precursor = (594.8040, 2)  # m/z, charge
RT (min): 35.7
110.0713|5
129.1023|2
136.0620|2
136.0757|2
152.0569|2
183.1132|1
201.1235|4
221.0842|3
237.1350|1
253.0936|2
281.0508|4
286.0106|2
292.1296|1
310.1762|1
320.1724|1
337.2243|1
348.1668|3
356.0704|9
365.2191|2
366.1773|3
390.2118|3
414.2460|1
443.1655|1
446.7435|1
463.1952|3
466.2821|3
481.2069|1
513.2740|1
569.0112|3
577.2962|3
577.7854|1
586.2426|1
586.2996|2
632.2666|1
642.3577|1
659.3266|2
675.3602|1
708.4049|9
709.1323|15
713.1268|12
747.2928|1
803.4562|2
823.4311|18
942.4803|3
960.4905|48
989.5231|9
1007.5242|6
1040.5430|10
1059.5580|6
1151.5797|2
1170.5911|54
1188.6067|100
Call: EVHDLERKY - confident, 99%
Molecular formula: C52H81N15O17; Mass error: -0.0 ppm; Share of listed intensity explained: 60%; Backbone bonds with an ion: 7 of 8; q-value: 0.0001; Measured neutral mass: 1187.593 Da
Fragment matches: 110.0713: imm(H), 136.0757: imm(Y), 201.1235: a2, 310.1762: y2, 348.1668: b3-H2O, 366.1773: b3, 414.2460: ERK internal, 463.1952: b4-H2O, 466.2821: y3, 481.2069: b4, 708.4049: y5, 823.4311: y6, 942.4803: y7-H2O, 960.4905: y7, 989.5231: b8-H2O, 1007.5242: b8, 1059.5580: y8, 1188.6067: parent

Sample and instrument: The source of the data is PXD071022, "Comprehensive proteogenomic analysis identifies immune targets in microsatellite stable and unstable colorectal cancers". Organism of origin: Homo sapiens. Recorded for this sample: material: primary tumor tissue (sigmoid colon); clinical group: colon adenocarcinoma; extract: HLA class I peptides (W6/32 immunoprecipitation). The peptides went into the measurement without being digested by a protease. Instrument: Orbitrap Ascend.